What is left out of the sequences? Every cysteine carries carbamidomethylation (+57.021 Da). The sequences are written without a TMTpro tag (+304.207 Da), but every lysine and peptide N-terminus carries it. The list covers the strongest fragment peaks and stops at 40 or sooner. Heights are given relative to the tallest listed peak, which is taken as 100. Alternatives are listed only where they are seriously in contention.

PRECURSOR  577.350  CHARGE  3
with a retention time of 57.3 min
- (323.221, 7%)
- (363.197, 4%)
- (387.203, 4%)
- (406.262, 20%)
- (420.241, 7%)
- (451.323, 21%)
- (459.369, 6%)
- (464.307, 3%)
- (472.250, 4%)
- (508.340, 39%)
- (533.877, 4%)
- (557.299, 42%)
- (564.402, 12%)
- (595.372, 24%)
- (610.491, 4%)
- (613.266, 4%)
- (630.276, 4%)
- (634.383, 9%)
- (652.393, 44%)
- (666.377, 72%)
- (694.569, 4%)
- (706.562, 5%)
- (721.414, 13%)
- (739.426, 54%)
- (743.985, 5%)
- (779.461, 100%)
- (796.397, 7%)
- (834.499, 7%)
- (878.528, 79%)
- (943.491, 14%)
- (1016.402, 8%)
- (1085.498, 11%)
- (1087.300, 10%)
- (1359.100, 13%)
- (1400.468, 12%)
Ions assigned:
* 406.26 = b1
* 451.32 = y1
* 508.34 = y2
* 595.37 = y3
* 634.38 = y4-18
* 652.39 = y4
* 666.38 = b3
* 721.41 = y5-18
* 739.43 = y5
* 779.46 = b4
* 834.50 = y6-18
* 878.53 = b5
Peptide matches: {"TPYIVLSGSGK": "high"}
Molecular formula: C67[13C]14H134N14[15N]4O22
Theoretical neutral mass: 1729.0271 Da
Matched intensity: 71%
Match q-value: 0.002
Species: Homo sapiens
Observed mass: 1729.028 Da
Residues whose order the peaks leave open: P2-Y3

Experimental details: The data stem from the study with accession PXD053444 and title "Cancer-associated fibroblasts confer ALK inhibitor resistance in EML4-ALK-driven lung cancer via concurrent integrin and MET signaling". Origin (species): Homo sapiens. Experimental condition: run type: fraction series; extract: whole proteome (no phospho-enrichment); tmt channels: vehicle (DMSO) or ALK inhibitor (AL1), monoculture or coculture with fibroblasts, 4 replicates each; fraction: 24. The proteins underwent trypsin digestion. Data were collected on Q Exactive.